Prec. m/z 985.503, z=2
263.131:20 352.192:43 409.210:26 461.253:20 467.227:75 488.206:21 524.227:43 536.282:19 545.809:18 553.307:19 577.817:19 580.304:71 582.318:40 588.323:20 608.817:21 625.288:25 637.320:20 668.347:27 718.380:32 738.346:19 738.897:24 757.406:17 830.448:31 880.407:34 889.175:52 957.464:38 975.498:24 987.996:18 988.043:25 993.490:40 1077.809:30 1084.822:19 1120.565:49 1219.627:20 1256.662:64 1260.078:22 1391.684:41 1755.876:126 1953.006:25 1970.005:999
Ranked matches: {"TIHDLHLFIENIDFN[Deamidated]K": 0.65, "other": 0.35}
Peak annotations: {"409.21": "y3+", "524.23": "y4+", "637.32": "y5+", "880.41": "y7+", "993.49": "y8+", "1755.88": "y14+", "352.19": "b3+", "467.23": "b4+", "580.30": "b5+", "830.45": "b7+", "545.81": "b9++", "1219.63": "b10+", "1970.01": "parent+"}

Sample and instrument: Sample: Homo sapiens. Enzyme: trypsin. Note that the instrument was timsTOF Pro. Charge deconvolution was applied to those fragments whose charge was readable.